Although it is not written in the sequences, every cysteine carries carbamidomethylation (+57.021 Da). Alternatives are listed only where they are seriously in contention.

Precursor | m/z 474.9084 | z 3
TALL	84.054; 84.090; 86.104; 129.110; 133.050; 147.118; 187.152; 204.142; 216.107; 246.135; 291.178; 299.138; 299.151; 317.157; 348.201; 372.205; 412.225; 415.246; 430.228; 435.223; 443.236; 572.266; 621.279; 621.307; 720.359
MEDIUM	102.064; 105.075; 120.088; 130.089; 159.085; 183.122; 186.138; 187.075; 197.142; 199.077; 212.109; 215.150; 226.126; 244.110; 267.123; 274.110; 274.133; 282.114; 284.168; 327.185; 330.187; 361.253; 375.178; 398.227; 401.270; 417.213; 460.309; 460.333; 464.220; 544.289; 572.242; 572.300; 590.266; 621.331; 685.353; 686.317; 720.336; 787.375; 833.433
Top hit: SQTLCIVGESGSGK
How sure: 90%
Mods: only the fixed ones
Calculated monoisotopic mass: 1421.6820 Da
Bond coverage: 5 of 13
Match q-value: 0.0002
Observed mass: 1421.703 Da
Peak labels:
- 435.22: y5
- 621.28: y7
- 720.36: y8
- 833.43: y9
- 430.23: b4
- 590.27: b5
- 417.21: y5-18
- 299.14: b3-18
- 412.23: b4-18
- 572.24: b5-18
- 686.32: b6-17

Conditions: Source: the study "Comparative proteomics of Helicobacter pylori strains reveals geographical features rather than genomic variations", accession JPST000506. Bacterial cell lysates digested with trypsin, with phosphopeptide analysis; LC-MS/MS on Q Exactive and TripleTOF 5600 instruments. Sample details: organism: Helicobacter pylori. Proteolytic enzyme: trypsin.